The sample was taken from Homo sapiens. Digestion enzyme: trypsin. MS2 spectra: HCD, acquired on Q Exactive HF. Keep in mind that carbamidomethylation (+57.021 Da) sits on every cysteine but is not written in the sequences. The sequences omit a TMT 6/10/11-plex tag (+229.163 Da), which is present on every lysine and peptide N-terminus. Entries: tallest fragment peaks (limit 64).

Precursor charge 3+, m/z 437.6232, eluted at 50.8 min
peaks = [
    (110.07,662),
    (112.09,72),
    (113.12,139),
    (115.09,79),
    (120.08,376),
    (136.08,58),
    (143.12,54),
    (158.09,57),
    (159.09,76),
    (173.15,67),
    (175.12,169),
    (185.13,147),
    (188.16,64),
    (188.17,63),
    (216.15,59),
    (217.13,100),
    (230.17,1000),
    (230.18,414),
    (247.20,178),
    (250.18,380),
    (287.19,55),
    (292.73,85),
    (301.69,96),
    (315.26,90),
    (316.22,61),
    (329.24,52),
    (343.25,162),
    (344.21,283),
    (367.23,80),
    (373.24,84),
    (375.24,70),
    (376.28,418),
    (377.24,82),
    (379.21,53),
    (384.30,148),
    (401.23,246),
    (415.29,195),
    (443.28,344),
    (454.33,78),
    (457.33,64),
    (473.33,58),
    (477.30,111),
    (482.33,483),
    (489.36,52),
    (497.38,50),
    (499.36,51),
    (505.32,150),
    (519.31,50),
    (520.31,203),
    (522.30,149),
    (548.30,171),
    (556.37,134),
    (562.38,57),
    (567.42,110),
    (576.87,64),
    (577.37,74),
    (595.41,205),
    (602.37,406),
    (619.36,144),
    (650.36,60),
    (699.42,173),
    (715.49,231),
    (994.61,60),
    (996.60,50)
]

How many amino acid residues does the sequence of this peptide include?
Peptide length = 7 residues.

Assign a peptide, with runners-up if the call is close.
LRLPPEK
Estimated confidence: 99%

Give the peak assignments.
112.09: R-NH3 immonium, 230.17: cleaved tag, 250.18: b2++, 301.69: y3++, 315.26: a1, 343.25: b1, 376.28: y1, 482.33: b2-NH3, 499.36: b2, 505.32: y2, 595.41: b3-NH3, 602.37: y3, 699.42: y4
Likely also present: NVIHPFLSR, 3+, precursor 437.93. Ions: 175.12: y1, 375.24: y3, 443.28: b2, 522.30: y4, 556.37: b3, 619.36: y5